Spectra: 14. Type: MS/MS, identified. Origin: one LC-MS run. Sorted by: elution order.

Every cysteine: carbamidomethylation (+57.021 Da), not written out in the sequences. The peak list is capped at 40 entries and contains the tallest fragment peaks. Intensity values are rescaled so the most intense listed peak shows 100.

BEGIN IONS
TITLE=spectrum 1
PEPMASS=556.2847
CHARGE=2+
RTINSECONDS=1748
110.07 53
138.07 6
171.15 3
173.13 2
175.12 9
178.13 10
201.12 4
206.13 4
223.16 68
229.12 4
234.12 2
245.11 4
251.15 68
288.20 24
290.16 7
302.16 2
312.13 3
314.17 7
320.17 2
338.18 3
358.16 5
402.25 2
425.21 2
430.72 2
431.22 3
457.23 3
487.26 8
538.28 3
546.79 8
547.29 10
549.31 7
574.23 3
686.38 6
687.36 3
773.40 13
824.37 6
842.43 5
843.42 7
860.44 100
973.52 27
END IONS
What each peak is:
m/z 175.12: y1
m/z 288.20: y2
m/z 402.25: y3
m/z 549.31: y4
m/z 686.38: y5
m/z 773.40: y6
m/z 860.44: y7
m/z 430.72: y7^2+
m/z 973.52: y8
m/z 487.26: y8^2+
m/z 251.15: b2
m/z 338.18: b3
m/z 425.21: b4
m/z 842.43: y7-18
m/z 843.42: y7-17
m/z 320.17: b3-18
m/z 223.16: a2
m/z 546.79: precursor-18^2+
m/z 173.13: internal LS-28
m/z 201.12: internal LS
m/z 312.13: internal SSH
m/z 110.07: Imm-H
m/z 431.22: y7^2+ isotope
m/z 547.29: precursor-18^2+ isotope
Best match: HLSSHFNLR at M+1 (fairly confident, 90%)
Elemental formula: C49H75N17O13 | Bonds covered: 8 of 8

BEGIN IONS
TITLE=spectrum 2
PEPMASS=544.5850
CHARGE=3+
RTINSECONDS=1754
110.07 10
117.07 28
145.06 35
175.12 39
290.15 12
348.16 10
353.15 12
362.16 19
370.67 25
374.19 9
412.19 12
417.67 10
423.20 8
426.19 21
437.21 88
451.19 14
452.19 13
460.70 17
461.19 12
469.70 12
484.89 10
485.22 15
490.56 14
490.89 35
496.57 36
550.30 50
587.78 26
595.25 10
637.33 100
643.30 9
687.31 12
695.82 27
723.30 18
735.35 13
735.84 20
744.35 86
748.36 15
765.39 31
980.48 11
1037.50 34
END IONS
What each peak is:
m/z 175.12: y1
m/z 290.15: y2
m/z 437.21: y3
m/z 550.30: y4
m/z 637.33: y5
m/z 765.39: y6
m/z 980.48: y8
m/z 1037.50: y9
m/z 587.78: y10^2+
m/z 695.82: y12^2+
m/z 744.35: y13^2+
m/z 496.57: y13^3+
m/z 145.06: b2
m/z 595.25: b6
m/z 748.36: y6-17
m/z 374.19: y6-18^2+
m/z 643.30: y11-18^2+
m/z 687.31: y12-17^2+
m/z 735.35: y13-18^2+
m/z 735.84: y13-17^2+
m/z 117.07: a2
m/z 451.19: internal PSEH
m/z 110.07: Imm-H
Best match: GSPSEHGSQQSIFN[Deamidated]R (confident, 99%)
Elemental formula: C67H102N22O26 | Bonds covered: 11 of 14

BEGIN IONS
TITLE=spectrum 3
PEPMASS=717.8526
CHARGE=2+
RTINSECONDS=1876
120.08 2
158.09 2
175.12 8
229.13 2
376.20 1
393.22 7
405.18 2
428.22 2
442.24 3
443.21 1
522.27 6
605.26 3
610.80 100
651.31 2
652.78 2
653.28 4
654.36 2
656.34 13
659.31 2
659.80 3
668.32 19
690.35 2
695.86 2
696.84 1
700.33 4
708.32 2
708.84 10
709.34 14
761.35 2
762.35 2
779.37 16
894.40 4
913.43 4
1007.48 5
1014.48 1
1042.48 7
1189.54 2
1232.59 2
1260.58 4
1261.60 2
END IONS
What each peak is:
m/z 175.12: y1
m/z 393.22: y3
m/z 522.27: y4
m/z 651.31: y5
m/z 779.37: y6
m/z 894.40: y7
m/z 1007.48: y8
m/z 610.80: y10^2+
m/z 668.32: y11^2+
m/z 428.22: b4
m/z 656.34: b6
m/z 913.43: b8
m/z 1042.48: b9
m/z 1189.54: b10
m/z 1260.58: b11
m/z 158.09: y1-17
m/z 229.13: y2-17
m/z 376.20: y3-17
m/z 761.35: y6-18
m/z 659.31: y11-18^2+
m/z 659.80: y11-17^2+
m/z 1014.48: a9
m/z 1232.59: a11
m/z 708.84: precursor-18^2+
m/z 709.34: precursor-17^2+
m/z 442.24: internal N[Deamidated]GRL
m/z 120.08: Imm-F
Best match: VN[Deamidated]GRLDQEEFAR (confident, 99%)
Elemental formula: C60H95N19O22 | Bonds covered: 10 of 11

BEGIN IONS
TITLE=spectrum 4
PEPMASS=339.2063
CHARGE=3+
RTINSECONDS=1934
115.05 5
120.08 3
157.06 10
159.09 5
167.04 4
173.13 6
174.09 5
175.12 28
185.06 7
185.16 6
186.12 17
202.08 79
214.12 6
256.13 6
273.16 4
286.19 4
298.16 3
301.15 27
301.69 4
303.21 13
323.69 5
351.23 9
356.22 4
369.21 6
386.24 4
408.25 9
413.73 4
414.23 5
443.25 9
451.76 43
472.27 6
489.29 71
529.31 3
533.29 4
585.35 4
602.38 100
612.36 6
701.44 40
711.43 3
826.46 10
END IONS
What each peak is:
m/z 175.12: y1
m/z 303.21: y2
m/z 489.29: y3
m/z 602.38: y4
m/z 301.69: y4^2+
m/z 701.44: y5
m/z 351.23: y5^2+
m/z 408.25: y6^2+
m/z 451.76: y7^2+
m/z 414.23: b4
m/z 286.19: y2-17
m/z 472.27: y3-17
m/z 585.35: y4-17
m/z 443.25: y7-17^2+
m/z 173.13: a2
m/z 386.24: a4
m/z 174.09: internal SN-28
m/z 186.12: internal NV-28
m/z 202.08: internal SN
m/z 214.12: internal NV
m/z 301.15: internal SNV
m/z 159.09: Imm-W
Best match: LSNVIWKR (confident, 99%)
Elemental formula: C47H78N14O11 | Bonds covered: 7 of 7

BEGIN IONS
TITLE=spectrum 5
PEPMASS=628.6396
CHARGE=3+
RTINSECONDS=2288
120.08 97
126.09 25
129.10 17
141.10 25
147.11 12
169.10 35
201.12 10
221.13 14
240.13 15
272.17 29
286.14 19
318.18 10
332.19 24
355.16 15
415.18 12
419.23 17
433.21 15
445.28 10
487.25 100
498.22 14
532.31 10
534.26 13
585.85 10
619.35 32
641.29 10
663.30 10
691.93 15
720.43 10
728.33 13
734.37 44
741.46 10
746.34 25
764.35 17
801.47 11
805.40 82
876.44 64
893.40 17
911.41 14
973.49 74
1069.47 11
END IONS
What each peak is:
m/z 147.11: y1
m/z 332.19: y3
m/z 445.28: y4
m/z 532.31: y5
m/z 619.35: y6
m/z 734.37: y7
m/z 805.40: y8
m/z 876.44: y9
m/z 973.49: y10
m/z 487.25: y10^2+
m/z 419.23: b3
m/z 534.26: b4
m/z 663.30: b5
m/z 764.35: b6
m/z 911.41: b7
m/z 129.10: y1-18
m/z 746.34: b6-18
m/z 893.40: b7-18
m/z 141.10: internal PA-28
m/z 169.10: internal PA
m/z 201.12: internal SI
m/z 240.13: internal PAA
m/z 355.16: internal PAAD
m/z 120.08: Imm-F
Best match: [Acetyl]-TFKDETFPAADSSIGQK (confident, 99%)
Elemental formula: C83H126N20O30 | Bonds covered: 13 of 16

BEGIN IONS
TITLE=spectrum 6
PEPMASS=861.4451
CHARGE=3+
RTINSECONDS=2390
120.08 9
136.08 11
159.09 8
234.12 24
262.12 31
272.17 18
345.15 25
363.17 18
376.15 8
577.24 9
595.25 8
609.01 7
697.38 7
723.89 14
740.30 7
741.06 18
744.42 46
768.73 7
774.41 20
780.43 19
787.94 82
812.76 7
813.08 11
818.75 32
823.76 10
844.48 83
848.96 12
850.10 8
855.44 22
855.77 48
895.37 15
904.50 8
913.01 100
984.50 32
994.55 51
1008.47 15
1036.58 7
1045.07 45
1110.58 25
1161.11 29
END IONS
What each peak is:
m/z 744.42: y13^2+
m/z 787.94: y14^2+
m/z 844.48: y15^2+
m/z 913.01: y16^2+
m/z 994.55: y17^2+
m/z 1045.07: y18^2+
m/z 1110.58: y19^2+
m/z 1161.11: y20^2+
m/z 774.41: y20^3+
m/z 262.12: b2
m/z 363.17: b3
m/z 595.25: b5
m/z 895.37: b7
m/z 1008.47: b8
m/z 272.17: y4-17^2+
m/z 904.50: y16-17^2+
m/z 345.15: b3-18
m/z 577.24: b5-18
m/z 234.12: a2
m/z 855.44: precursor-18^3+
m/z 855.77: precursor-17^3+
m/z 120.08: Imm-F
m/z 136.08: Imm-Y
Best match: NFTMTYHLSPGNYVVVAQTRRK (fairly confident, 90%)
Elemental formula: C115H180N34O32S | Bonds covered: 8 of 21

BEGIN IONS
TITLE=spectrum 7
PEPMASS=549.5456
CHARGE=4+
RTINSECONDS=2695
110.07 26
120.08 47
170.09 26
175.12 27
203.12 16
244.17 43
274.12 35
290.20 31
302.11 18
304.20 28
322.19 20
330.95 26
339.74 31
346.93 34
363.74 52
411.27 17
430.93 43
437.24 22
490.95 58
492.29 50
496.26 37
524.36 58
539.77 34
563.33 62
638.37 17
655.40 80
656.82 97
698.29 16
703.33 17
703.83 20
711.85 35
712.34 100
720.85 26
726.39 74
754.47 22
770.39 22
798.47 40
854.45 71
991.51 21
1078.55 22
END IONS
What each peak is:
m/z 175.12: y1
m/z 322.19: y2
m/z 492.29: y4
m/z 563.33: y5
m/z 726.39: y6
m/z 854.45: y7
m/z 991.51: y8
m/z 496.26: y8^2+
m/z 1078.55: y9
m/z 539.77: y9^2+
m/z 656.82: y11^2+
m/z 720.85: y12^2+
m/z 770.39: y13^2+
m/z 711.85: y12-18^2+
m/z 712.34: y12-17^2+
m/z 638.37: b5-18
m/z 110.07: Imm-H
m/z 120.08: Imm-F
Best match: [Acetyl]-QKILMVQSFSHQYAGIFR (fairly confident, 90%)
Elemental formula: C101H155N27O26S | Bonds covered: 11 of 17

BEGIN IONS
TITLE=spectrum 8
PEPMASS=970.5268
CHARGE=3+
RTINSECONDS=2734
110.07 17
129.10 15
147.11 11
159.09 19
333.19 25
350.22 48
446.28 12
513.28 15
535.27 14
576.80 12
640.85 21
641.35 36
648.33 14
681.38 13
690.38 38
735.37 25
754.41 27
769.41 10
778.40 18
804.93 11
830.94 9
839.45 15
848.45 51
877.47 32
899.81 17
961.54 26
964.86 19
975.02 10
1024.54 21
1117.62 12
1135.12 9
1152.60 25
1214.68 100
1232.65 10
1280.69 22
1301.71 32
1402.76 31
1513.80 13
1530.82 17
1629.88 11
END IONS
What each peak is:
m/z 147.11: y1
m/z 333.19: y2
m/z 446.28: y3
m/z 648.33: y5
m/z 735.37: y6
m/z 848.45: y7
m/z 961.54: y8
m/z 1117.62: y10
m/z 1214.68: y11
m/z 1301.71: y12
m/z 1402.76: y13
m/z 1530.82: y14
m/z 1629.88: y15
m/z 1135.12: y20^2+
m/z 899.81: y23^3+
m/z 350.22: b3
m/z 513.28: b4
m/z 641.35: b5
m/z 778.40: b6
m/z 877.47: b7
m/z 1024.54: b8
m/z 1152.60: b9
m/z 576.80: b9^2+
m/z 1280.69: b10
m/z 640.85: b10^2+
m/z 690.38: b11^2+
m/z 754.41: b12^2+
m/z 804.93: b13^2+
m/z 975.02: b17^2+
m/z 1232.65: b22^2+
m/z 129.10: y1-18
m/z 1513.80: y14-17
m/z 681.38: b11-18^2+
m/z 839.45: b14-18^2+
m/z 964.86: precursor-17^3+
m/z 110.07: Imm-H
m/z 159.09: Imm-W
Best match: LVHYQHVFQKVQTSPGVLLSSDLWK (confident, 99%)
Elemental formula: C136H209N35O36 | Bonds covered: 21 of 24

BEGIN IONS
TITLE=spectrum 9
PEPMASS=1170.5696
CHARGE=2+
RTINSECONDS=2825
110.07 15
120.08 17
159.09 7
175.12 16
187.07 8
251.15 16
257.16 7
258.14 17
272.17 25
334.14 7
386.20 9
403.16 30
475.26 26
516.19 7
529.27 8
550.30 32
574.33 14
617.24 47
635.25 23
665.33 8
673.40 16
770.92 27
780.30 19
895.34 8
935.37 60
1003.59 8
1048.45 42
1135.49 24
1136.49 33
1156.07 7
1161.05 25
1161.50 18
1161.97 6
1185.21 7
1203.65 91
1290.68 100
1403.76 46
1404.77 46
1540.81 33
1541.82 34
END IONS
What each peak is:
m/z 175.12: y1
m/z 475.26: y4
m/z 574.33: y5
m/z 673.40: y6
m/z 1203.65: y11
m/z 1290.68: y12
m/z 1403.76: y13
m/z 1540.81: y14
m/z 770.92: y14^2+
m/z 251.15: internal HL
m/z 334.14: internal TMT
m/z 110.07: Imm-H
m/z 120.08: Imm-F
m/z 1404.77: y13 isotope
m/z 1541.82: y14 isotope
Best match: [Acetyl]-NFTMTYHLSPGNYVVVAQTR (fairly confident, 90%)
Elemental formula: C105H158N28O31S | Bonds covered: 8 of 19

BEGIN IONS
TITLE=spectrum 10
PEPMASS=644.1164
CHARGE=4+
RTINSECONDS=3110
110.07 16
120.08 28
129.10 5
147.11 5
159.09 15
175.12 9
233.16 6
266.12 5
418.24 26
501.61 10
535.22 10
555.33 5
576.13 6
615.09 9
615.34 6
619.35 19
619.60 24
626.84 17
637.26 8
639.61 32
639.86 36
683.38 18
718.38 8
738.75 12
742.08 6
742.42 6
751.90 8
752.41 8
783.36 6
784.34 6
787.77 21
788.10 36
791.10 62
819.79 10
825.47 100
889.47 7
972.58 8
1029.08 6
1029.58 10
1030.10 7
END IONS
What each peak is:
m/z 175.12: y1
m/z 418.24: y4
m/z 783.36: y7
m/z 626.84: y11^2+
m/z 683.38: y12^2+
m/z 751.90: y13^2+
m/z 501.61: y13^3+
m/z 738.75: y19^3+
m/z 787.77: y20^3+
m/z 825.47: y21^3+
m/z 619.35: y21^4+
m/z 639.61: precursor-18^4+
m/z 639.86: precursor-17^4+
m/z 110.07: Imm-H
m/z 120.08: Imm-F
m/z 619.60: y21^4+ isotope
m/z 752.41: y13^2+ isotope
m/z 788.10: y20^3+ isotope
Best match: [Acetyl]-GIFISRELLHLVTLRYSDSVGR (fairly confident, 90%)
Elemental formula: C116H189N33O33 | Bonds covered: 9 of 21

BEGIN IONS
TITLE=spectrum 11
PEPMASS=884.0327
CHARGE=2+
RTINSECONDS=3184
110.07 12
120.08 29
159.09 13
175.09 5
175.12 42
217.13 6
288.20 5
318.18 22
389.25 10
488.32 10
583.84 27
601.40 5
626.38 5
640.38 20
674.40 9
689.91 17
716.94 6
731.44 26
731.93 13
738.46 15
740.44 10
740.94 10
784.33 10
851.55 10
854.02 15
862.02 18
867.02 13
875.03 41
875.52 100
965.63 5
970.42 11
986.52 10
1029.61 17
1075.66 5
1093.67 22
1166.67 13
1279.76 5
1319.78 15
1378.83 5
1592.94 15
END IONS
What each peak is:
m/z 175.12: y1
m/z 288.20: y2
m/z 389.25: y3
m/z 488.32: y4
m/z 601.40: y5
m/z 738.46: y6
m/z 851.55: y7
m/z 1093.67: y9
m/z 318.18: b3
m/z 674.40: b6
m/z 1029.61: b9
m/z 1166.67: b10
m/z 583.84: b10^2+
m/z 1279.76: b11
m/z 640.38: b11^2+
m/z 1378.83: b12
m/z 689.91: b12^2+
m/z 740.44: b13^2+
m/z 1592.94: b14
m/z 1075.66: y9-18
m/z 1319.78: y11-17
m/z 716.94: y12-17^2+
m/z 731.44: b13-18^2+
m/z 731.93: b13-17^2+
m/z 875.03: precursor-18^2+
m/z 875.52: precursor-17^2+
m/z 110.07: Imm-H
m/z 120.08: Imm-F
m/z 740.94: b13^2+ isotope
Best match: GIFISRELLHLVTLR (confident, 99%)
Elemental formula: C82H139N23O20 | Bonds covered: 9 of 14

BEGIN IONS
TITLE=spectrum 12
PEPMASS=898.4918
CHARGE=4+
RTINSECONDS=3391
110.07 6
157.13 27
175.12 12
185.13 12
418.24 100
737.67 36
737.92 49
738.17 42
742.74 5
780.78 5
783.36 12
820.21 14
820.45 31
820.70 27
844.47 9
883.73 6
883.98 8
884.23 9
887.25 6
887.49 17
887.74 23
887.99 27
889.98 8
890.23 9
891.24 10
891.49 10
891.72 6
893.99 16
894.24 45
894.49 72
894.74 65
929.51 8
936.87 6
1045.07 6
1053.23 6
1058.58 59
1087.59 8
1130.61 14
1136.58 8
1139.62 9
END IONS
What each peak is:
m/z 175.12: y1
m/z 418.24: y4
m/z 783.36: y7
m/z 929.51: y16^2+
m/z 844.47: y22^3+
m/z 185.13: b2
m/z 1045.07: b18^2+
m/z 742.74: b19^3+
m/z 936.87: b24^3+
m/z 1058.58: b27^3+
m/z 1087.59: b28^3+
m/z 1139.62: b30^3+
m/z 157.13: a2
m/z 893.99: precursor-18^4+
m/z 894.24: precursor-17^4+
m/z 110.07: Imm-H
m/z 894.49: precursor-17^4+ isotope
m/z 894.74: precursor-17^4+ 2nd isotope
Best match: AIENTDFLRGIFISRELLHLVTLRYSDSVGR (fairly confident, 90%)
Elemental formula: C161H260N46O47 | Bonds covered: 9 of 30

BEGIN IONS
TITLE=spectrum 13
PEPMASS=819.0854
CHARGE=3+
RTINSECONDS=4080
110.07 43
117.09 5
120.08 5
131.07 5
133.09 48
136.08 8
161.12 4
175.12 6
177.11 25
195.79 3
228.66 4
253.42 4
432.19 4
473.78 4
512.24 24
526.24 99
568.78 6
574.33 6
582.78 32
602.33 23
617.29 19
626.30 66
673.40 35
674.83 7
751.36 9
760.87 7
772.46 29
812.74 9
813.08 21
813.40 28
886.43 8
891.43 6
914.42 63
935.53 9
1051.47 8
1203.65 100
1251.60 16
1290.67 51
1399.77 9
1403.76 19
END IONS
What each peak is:
m/z 175.12: y1
m/z 574.33: y5
m/z 673.40: y6
m/z 772.46: y7
m/z 935.53: y8
m/z 1203.65: y11
m/z 602.33: y11^2+
m/z 1290.67: y12
m/z 1403.76: y13
m/z 751.36: b6
m/z 914.42: b7
m/z 1051.47: b8
m/z 526.24: b8^2+
m/z 582.78: b9^2+
m/z 1251.60: b10
m/z 626.30: b10^2+
m/z 674.83: b11^2+
m/z 891.43: b15^2+
m/z 617.29: b10-18^2+
m/z 886.43: a7
m/z 812.74: precursor-18^3+
m/z 813.08: precursor-17^3+
m/z 432.19: internal PGNY
m/z 110.07: Imm-H
m/z 120.08: Imm-F
m/z 136.08: Imm-Y
Best match: RNFTMTYHLSPGNYVVVAQTR at M+1 (fairly confident, 90%)
Elemental formula: C109H168N32O31S | Bonds covered: 11 of 20

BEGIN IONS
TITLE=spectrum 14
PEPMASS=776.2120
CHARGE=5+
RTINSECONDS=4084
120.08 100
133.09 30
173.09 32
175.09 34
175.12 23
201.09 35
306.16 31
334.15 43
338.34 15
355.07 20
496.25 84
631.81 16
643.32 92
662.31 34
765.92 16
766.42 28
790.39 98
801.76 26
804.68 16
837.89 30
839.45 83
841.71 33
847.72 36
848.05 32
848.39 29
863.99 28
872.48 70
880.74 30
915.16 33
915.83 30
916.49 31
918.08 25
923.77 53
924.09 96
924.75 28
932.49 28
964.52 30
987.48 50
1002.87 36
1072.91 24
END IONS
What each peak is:
m/z 175.12: y1
m/z 496.25: y4
m/z 643.32: y5
m/z 790.39: y6
m/z 801.76: y20^3+
m/z 839.45: y21^3+
m/z 872.48: y22^3+
m/z 915.16: y23^3+
m/z 201.09: b2
m/z 662.31: b6
m/z 987.48: b9
m/z 631.81: b11^2+
m/z 964.52: b25^3+
m/z 173.09: a2
m/z 120.08: Imm-F
Best match: AEDAKFPLDFQVILAGSQRFREKFPPVFFSSFR (fairly confident, 90%)
Elemental formula: C184H270N46O47 | Bonds covered: 12 of 32

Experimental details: The sample is from Homo sapiens. The peptides come from proteins digested with trypsin. The fragmentation method was HCD.